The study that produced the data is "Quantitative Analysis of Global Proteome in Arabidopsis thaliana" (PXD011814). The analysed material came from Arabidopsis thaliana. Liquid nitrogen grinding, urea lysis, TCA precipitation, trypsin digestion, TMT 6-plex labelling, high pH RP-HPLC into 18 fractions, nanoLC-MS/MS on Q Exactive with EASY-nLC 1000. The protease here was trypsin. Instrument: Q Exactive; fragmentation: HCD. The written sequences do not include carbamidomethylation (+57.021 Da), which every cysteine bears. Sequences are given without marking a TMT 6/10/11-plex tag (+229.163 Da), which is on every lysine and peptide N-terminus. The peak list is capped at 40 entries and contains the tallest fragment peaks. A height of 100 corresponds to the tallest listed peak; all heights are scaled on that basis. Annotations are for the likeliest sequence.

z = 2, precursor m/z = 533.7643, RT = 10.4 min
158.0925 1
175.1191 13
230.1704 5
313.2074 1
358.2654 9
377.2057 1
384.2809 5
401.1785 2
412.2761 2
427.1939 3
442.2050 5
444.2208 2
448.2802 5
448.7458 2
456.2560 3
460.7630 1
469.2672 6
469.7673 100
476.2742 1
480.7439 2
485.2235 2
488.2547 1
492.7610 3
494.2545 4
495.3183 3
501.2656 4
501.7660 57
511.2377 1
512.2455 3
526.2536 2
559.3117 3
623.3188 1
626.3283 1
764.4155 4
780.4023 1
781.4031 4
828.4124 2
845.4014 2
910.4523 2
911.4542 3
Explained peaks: 501.7660 (precursor-CH4SO++), 175.1191 (y1), 230.1704 (cleaved tag), 448.2802 (a2), 427.1939 (y4-NH3), 559.3117 (b3-CH4SO), 444.2208 (y4), 828.4124 (b6-CH4SO), 412.2761 (b2-CH4SO), 626.3283 (y6-CH4SO), 476.2742 (b2), 158.0925 (y1-NH3), 377.2057 (b1)
Ranked matches:
#1 M(ox)VM(ox)PGDR, 90%
PTMs: oxidation on M1 and oxidation on M3
Elemental formula: C40[13C]4H76N11[15N]O14S2
Calculated mass: 1065.5150 Da
Bonds covered: 4 of 6
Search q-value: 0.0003